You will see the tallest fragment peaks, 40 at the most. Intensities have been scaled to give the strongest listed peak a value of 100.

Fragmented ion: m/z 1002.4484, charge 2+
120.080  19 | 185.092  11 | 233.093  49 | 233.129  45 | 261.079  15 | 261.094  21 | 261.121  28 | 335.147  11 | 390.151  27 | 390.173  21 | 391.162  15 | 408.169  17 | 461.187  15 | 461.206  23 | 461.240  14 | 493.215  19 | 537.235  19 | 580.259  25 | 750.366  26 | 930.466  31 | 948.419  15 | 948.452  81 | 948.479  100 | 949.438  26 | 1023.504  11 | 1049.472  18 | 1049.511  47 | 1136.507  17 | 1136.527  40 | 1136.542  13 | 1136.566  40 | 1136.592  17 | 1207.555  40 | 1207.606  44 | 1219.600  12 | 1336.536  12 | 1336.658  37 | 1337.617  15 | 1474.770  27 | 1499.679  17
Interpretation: EMFPYEASTPTGISASC[Carbamidomethyl]R [0.99]
Molecular formula: C85H130N22O30S2; Monoisotopic mass: 2002.8765 Da; Backbone bonds with an ion: 10 of 17; Organism: Homo sapiens; Measured neutral mass: 2002.882 Da; Order not fixed by the main ion series: E1-M2, F3-P4, Y5-E6, P10-T11, G12-I13, A15-S16, C17-R18
Labelled peaks:
mz,ion
948.45,y(9)
233.09,a(2)
1049.51,y(10)
1207.56,y(12)
390.15,b(3)-H2O
750.37,y(7)
580.26,y(5)
461.21,internal-PYEA
261.09,b(2)
120.08,imm. F
493.22,y(4)
537.24,internal-FPYE
1499.68,y(14)
1136.54,y(11)
335.15,y(2)

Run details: The biological source of the sample is Homo sapiens. Shotgun proteome profiling of a human induced pluripotent stem cell line using a long monolithic silica C18 column without prefractionation. Replicate injections were measured to build a protein database; no experimental comparison is designed. Sample details: material: induced pluripotent stem cells; strain: 32R1-P32. Proteins were subjected to digestion with trypsin. The mass spectrometer was TripleTOF 5600.